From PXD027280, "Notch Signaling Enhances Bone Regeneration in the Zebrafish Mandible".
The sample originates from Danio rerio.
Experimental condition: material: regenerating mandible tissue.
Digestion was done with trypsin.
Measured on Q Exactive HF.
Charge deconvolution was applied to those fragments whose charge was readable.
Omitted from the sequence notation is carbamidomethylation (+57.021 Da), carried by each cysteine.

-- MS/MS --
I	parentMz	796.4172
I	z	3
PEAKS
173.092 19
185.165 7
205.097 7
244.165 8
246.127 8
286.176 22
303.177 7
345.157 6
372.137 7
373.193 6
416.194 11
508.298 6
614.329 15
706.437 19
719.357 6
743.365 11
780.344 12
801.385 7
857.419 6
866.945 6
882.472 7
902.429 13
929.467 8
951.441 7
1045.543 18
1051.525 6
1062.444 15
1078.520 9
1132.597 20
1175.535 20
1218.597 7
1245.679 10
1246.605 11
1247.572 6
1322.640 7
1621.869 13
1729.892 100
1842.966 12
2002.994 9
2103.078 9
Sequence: TAIVCIPNCLLSSGEIDQIRK [highly likely, 90%]
Formula: C101H175N29O33S2 | Theoretical neutral mass: 2386.2349 Da | Explained intensity: 43% | Cleavages seen: 7 of 20 | Protein match: G-protein alpha 13a (gna13a, Q5YKG3) | Position in protein: 9-29 | Order not fixed by the main ion series: T1-A2, P7-L10, S12-K21
Fragment annotation: 1132.597 y10, 1245.679 y11 +L, 1729.892 y15, 1842.966 y16 +I, 2002.994 y17 +C, 1051.525 y18++ +V, 173.092 b2 +TA, 286.176 b3 +I, 614.329 y11-H2O++, 373.193 internal IVC